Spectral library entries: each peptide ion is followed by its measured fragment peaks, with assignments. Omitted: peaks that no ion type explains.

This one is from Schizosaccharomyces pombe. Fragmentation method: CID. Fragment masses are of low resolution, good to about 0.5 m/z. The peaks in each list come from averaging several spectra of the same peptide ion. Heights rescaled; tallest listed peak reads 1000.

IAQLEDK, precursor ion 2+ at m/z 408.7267
129.10;85 y1-18,157.20;95 a2,185.20;199 b2,262.10;107 y2,313.10;74 b3
373.20;184 y3-18,391.00;744 y3,391.90;81 y3 13C,399.90;1000 precursor-18^2,504.30;256 y4
555.40;58 b5,614.40;95 y5-18,615.30;177 y5-17,616.30;50 y5-17 13C,632.40;773 y5
633.40;107 y5 13C,703.30;253 y6
Estimated probability: 0.98